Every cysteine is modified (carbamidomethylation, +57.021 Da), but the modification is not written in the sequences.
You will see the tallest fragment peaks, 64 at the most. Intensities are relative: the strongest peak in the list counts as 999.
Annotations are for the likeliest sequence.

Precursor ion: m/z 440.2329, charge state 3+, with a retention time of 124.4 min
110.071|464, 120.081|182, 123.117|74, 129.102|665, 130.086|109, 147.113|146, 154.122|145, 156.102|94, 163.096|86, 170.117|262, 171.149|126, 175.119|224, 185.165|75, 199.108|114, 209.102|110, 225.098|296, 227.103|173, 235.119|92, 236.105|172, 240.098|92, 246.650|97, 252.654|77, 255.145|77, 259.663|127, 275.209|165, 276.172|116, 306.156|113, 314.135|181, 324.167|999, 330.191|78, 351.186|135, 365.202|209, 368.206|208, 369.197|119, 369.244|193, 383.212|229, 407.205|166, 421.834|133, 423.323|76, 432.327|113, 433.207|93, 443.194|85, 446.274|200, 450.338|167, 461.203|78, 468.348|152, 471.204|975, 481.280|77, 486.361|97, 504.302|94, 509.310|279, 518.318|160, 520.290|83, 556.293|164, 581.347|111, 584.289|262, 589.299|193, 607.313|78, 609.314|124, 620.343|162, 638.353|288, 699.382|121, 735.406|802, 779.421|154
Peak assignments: 147.11 = y1 +K, 275.21 = y2 +K, 509.31 = y4 +SF, 638.35 = y5 +E, 735.41 = y6 +P, 368.21 = y6(2+), 225.10 = b2 +HS, 324.17 = b3 +V, 471.20 = b4 +M(+15.99), 236.11 = b4(2+), 584.29 = b5 +L, 129.10 = y1-H2O, 130.09 = y1-NH3, 620.34 = y5-H2O, 306.16 = b3-H2O, 407.21 = b4-CH4SO, 227.10 = b4-H2O(2+), 520.29 = b5-CH4SO, 556.29 = a5, 276.17 = int(FK), 314.14 = int(PES), 461.20 = int(PESF), 589.30 = int(PESFK), 110.07 = H immonium, 120.08 = F immonium
Proposed sequence: HSVM(+15.99)LPESFKK
Posterior probability: 99%
Modifications: oxidation on M4; Elemental formula: C59H95N15O17S; Theoretical neutral mass: 1317.6751 Da; Mass error: +1.3 ppm; Matched intensity: 60%; Backbone bonds with an ion: 8 of 10; Species: Mycobacterium tuberculosis; Specificity: one end was not made by the enzyme

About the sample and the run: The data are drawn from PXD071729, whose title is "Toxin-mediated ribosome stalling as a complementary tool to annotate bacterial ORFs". The analysed material came from Mycobacterium tuberculosis H37Rv. The peptides come from proteins digested with trypsin. The experiment used Orbitrap Eclipse as its mass spectrometer.